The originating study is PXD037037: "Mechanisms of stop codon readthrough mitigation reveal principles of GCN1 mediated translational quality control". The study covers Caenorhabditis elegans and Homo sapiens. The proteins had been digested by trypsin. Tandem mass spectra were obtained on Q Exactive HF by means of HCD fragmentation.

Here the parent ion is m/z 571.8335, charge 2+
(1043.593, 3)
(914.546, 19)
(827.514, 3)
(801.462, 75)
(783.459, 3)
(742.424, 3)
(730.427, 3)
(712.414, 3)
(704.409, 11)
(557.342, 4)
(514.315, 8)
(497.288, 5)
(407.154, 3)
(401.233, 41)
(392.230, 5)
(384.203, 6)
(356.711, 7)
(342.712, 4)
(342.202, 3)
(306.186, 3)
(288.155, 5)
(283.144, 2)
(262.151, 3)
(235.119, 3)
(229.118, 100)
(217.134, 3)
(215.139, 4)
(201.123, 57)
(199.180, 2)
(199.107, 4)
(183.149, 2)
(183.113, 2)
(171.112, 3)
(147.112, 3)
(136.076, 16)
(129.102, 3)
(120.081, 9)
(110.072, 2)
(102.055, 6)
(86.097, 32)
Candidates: {"VELPFRLPTA": "99%"}
Modified residues: none; Calculated mass: 1141.6495 Da; Explained intensity: 75%; Species: Caenorhabditis elegans; Neutral mass: 1141.652 Da; Termini: one end was not made by the enzyme
Interpreted peaks:
ion	m/z
y3	288.16
y5	557.34
y6	704.41
y7	801.46
y8	914.55
y9	1043.59
b2	229.12
b3	342.20
b6	742.42
y7-H2O	783.46
y7-H2O 2+	392.23
a2	201.12
internal PT-CO	171.11
internal PT	199.11
internal LPFR	514.32
internal PFRLPT	712.41
Imm-L/I	86.10
Imm-E	102.06
Imm-F	120.08